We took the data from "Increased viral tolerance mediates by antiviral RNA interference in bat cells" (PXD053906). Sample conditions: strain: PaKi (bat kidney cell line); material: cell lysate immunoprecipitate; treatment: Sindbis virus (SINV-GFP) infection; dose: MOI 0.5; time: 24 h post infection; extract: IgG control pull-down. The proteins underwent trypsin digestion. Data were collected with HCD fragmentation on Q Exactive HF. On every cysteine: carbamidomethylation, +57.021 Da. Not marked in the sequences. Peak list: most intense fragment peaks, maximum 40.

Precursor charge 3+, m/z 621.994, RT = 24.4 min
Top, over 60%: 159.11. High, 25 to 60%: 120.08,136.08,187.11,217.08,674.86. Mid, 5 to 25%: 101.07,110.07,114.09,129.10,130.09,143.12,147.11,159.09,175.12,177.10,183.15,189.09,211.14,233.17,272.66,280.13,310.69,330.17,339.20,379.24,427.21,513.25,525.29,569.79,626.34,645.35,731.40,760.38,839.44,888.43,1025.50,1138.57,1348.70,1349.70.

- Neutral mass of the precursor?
  Multiplying (m/z − 1.00728) by 3 gives a neutral mass of 1862.960 Da.

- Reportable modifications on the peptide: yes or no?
  No, there is none to report.

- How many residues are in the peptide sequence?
  16 amino acid residues.

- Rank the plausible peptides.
  #1 SVSELPILHQDWLNGR 99%

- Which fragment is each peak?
  * 101.07 = immonium Q
* 110.07 = immonium H
* 159.09 = immonium W
* 159.11 = a2
* 175.12 = y1
* 183.15 = int. LP-CO
* 187.11 = b2
* 189.09 = int. SE-CO
* 211.14 = int. LP
* 217.08 = int. SE
* 330.17 = int. SEL
* 513.25 = y8(2+)
* 569.79 = y9(2+)
* 626.34 = y10(2+)
* 645.35 = y5
* 674.86 = y11(2+)
* 731.40 = y12(2+)
* 760.38 = y6
* 839.44 = y14(2+)
* 888.43 = y7
* 1025.50 = y8
* 1138.57 = y9
* 1348.70 = y11
* 1349.70 = y11 isotope

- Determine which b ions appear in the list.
  b2.

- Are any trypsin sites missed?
  No.